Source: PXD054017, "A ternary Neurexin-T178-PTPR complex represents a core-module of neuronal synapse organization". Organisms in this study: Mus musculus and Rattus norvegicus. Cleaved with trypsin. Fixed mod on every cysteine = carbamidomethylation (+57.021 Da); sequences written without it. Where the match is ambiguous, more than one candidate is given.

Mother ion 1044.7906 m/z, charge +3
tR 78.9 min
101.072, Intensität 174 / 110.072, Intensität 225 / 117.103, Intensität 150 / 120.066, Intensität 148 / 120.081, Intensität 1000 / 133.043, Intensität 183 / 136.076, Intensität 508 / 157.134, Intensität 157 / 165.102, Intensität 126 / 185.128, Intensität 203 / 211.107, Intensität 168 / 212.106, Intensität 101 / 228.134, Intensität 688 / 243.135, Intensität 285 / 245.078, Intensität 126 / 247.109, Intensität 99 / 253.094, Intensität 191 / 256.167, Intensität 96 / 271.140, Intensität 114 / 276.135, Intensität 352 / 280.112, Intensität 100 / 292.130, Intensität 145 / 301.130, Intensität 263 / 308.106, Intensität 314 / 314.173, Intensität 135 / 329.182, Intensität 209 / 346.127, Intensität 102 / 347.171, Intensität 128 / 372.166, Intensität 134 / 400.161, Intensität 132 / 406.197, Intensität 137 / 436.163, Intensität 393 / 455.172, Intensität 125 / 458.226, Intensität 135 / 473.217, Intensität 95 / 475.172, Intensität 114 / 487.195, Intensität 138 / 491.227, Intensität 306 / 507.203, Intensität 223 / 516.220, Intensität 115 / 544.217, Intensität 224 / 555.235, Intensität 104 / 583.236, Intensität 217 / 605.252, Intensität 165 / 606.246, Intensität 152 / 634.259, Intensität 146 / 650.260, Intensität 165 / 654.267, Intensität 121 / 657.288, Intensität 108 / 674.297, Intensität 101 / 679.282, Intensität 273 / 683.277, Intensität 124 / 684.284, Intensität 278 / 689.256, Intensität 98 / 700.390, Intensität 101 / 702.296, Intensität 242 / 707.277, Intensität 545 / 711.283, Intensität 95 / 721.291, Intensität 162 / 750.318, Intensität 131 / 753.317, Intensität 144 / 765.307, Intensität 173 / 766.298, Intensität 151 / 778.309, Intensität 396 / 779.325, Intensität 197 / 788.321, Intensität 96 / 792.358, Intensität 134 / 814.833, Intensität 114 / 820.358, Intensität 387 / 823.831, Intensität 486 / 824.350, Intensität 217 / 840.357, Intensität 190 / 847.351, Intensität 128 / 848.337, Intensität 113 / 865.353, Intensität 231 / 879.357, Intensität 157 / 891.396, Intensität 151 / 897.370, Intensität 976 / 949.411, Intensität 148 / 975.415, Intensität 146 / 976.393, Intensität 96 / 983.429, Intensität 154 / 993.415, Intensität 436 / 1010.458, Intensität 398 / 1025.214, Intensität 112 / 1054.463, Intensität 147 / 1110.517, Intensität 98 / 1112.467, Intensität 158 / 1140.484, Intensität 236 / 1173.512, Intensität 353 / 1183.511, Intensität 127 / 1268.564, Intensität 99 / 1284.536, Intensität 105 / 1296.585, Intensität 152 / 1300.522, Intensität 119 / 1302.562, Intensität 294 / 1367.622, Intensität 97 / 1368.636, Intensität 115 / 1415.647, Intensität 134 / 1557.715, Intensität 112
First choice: VQTEDEYQFCFQAALEYLGSFDHYAT (confidence 99%)
Mods: only the fixed ones | Elemental formula: C142H194N32O47S | Monoisotopic mass: 3131.3495 Da | Backbone bonds with an ion: 19 of 25 | Neutral mass: 3131.350 Da
Explained peaks: 101.072 -> imm Q, 110.072 -> imm H, 120.066 -> y1, 120.081 -> imm F, 133.043 -> imm C(cam), 136.076 -> imm Y, 157.134 -> int. AL-CO, 185.128 -> int. AL, 211.107 -> b2-NH3, 228.134 -> b2, 243.135 -> int. LE, 245.078 -> int. ED, 253.094 -> int. DH, 256.167 -> int. AAL, 271.140 -> int. QAA, 276.135 -> int. QF, 280.112 -> int. FC-CO, 292.130 -> int. YQ, 301.130 -> int. HY, 308.106 -> int. FC, 314.173 -> int. ALE, 329.182 -> b3, 346.127 -> int. TED, 347.171 -> int. FQA, 372.166 -> int. HYA, 400.161 -> int. FDH, 406.197 -> int. LEY, 436.163 -> int. QFC, 455.172 -> int. FCF, 458.226 -> b4, 473.217 -> y4-H2O, 487.195 -> int. SFDH, 491.227 -> y4, 507.203 -> int. CFQA, 555.235 -> b5-H2O, 583.236 -> int. QFCF, 606.246 -> y5, 674.297 -> a6, 684.284 -> b6-H2O, 702.296 -> b6, 753.317 -> y6, 840.357 -> y7, 847.351 -> b7-H2O, 848.337 -> b7-NH3, 865.353 -> b7, 879.357 -> y8-H2O, 897.370 -> y8, 975.415 -> b8-H2O, 976.393 -> b8-NH3, 993.415 -> b8, 1010.458 -> y9, 1140.484 -> b9, 1173.512 -> y10, 1284.536 -> y11-H2O, 1300.522 -> b10, 1302.562 -> y11, 1415.647 -> y12, 1557.715 -> y14